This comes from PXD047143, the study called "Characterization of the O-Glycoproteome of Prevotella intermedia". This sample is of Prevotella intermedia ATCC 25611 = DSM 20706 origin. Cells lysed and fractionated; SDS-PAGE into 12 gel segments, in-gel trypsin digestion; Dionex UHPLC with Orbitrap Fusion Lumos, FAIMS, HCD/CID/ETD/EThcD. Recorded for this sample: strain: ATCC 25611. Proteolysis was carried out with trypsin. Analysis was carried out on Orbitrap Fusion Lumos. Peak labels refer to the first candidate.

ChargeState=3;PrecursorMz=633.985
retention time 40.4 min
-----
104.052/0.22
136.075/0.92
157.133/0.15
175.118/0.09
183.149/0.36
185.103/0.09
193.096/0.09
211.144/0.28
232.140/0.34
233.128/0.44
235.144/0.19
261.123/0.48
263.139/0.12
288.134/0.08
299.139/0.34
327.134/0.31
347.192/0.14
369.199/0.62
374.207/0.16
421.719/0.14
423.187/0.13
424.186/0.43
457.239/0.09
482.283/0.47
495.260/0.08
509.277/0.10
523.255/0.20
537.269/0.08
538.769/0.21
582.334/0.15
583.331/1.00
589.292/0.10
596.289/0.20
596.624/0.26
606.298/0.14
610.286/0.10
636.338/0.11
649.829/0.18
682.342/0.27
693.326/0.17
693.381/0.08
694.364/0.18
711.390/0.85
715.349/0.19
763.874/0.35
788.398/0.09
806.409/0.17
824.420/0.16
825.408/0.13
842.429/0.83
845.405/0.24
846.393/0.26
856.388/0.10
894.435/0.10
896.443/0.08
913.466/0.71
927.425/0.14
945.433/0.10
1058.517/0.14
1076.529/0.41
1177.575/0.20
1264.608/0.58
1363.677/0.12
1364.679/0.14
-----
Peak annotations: M immonium at 104.052; Y immonium at 136.075; y1 at 175.118; a2 at 183.149; y3++ at 185.103; b2 at 211.144; y2 at 232.140; internal PY-CO at 233.128; internal YV-CO at 235.144; internal PY at 261.123; internal YV at 263.139; internal YY-CO at 299.139; internal YY at 327.134; y6-H2O++ at 347.192; y3 at 369.199; b3 at 374.207; y7++ at 421.719; internal STYA at 423.187; internal PYY at 424.186; y8++ at 457.239; y4 at 482.283; a4 at 509.277; internal PYYV at 523.255; b4 at 537.269; y9++ at 538.769; y5 at 583.331; y10++ at 589.292; y15+++ at 596.289; y15+++ iso1 at 596.624; internal PYYVS at 610.286; b5 at 636.338; y12++ at 682.342; y6-H2O at 693.381; y6-NH3 at 694.364; y6 at 711.390; y13++ at 763.874; b7-H2O at 806.409; b7 at 824.420; y7-NH3 at 825.408; y7 at 842.429; y14++ at 845.405; y8-NH3 at 896.443; y8 at 913.466; b9 at 1058.517; y9 at 1076.529; y10 at 1177.575; y11 at 1264.608; y12 at 1363.677; y12 iso1 at 1364.679
Interpretation: LPYYVSTYAMQTIHGR - secure, 99%
Chemical formula: C87H130N22O24S | Calculated monoisotopic mass: 1898.9349 Da | Explained intensity: 88% | Bonds covered: 15 of 15 | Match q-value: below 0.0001 | Measured neutral mass: 1898.933 Da | Stretches of unproven order: none